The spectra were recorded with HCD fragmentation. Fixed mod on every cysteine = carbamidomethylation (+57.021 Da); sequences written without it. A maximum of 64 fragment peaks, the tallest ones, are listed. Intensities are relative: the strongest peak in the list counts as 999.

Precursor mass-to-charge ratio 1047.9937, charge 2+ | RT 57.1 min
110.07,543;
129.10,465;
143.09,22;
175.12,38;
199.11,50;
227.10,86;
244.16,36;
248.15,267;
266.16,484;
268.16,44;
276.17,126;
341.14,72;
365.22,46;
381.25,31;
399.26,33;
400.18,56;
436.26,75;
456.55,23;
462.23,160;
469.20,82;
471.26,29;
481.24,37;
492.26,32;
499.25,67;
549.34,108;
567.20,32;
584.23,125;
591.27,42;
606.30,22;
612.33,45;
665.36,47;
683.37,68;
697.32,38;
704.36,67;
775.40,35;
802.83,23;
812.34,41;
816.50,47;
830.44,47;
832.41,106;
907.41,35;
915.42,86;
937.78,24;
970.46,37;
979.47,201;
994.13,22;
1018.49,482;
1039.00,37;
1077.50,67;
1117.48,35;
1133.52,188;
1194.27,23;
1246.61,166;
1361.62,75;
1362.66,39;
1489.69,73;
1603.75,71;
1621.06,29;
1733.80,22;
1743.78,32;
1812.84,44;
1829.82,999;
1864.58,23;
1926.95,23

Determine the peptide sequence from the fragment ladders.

At charge 2+, a precursor m/z of 1047.9937 gives a neutral mass of 2093.973 Da.

y ladder, read from the C-terminal end, beginning with water plus a proton (19.018):
y1 175.12: +156.10 = R
y2 276.17: +101.05 = T
y? 462.23: +186.06 = a gap consistent with W, or A + D, or E + G
y? 591.27: +129.04 = E
y? 704.36: +113.09 = L/I
y? 775.40: +71.04 = A
y? 832.41: +57.01 = G
y? 1018.49: +186.08 = W
y? 1133.52: +115.03 = D
y? 1246.61: +113.09 = L/I
y? 1361.62: +115.01 = D
y? 1489.69: +128.07 = Q
y? 1603.75: +114.06 = N
What is left from the last y ion to MH+: 491.23 = a stretch of undetermined residues

The b-ion series, read from the N-terminus, with a start of 1.007 (one proton):
b2 266.16: +265.15 = a gap consistent with H + K
b4 492.26: +226.10 = a gap consistent with E + P
b5 606.30: +114.04 = N
b? 1077.50: +471.20 = a stretch of undetermined residues

Combined: [265.15 Da][226.10 Da]NQDLDWGALE[186.06 Da]TR. These steps give only the mass of each gap. L is written for L/I.

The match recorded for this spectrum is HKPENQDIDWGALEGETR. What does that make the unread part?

The gap of 265.15 is HK, calculated 265.154.
The gap of 226.10 is PE, calculated 226.095.
The gap of 186.06 is GE, calculated 186.064.
Total: 2093.977 Da calculated, 2093.973 Da from the precursor.

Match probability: 0.99
Assignments: H immonium (110.07), y1 (175.12), PE-CO internal (199.11), PE internal (227.10), b2-H2O (248.15), b2 (266.16), y2 (276.17), PEN internal (341.14), y4 (462.23), PENQ internal (469.20), b4 (492.26), PENQD internal (584.23), y5 (591.27), b5 (606.30), PENQDI internal (697.32), y6 (704.36), y7 (775.40), y8 (832.41), y16²⁺ (915.42), y17-H2O²⁺ (970.46), y17²⁺ (979.47), y9 (1018.49), precursor-H2O²⁺ (1039.00), b9 (1077.50), y10 (1133.52), y11 (1246.61), y12 (1361.62), y13 (1489.69), y14 (1603.75), y16 (1829.82)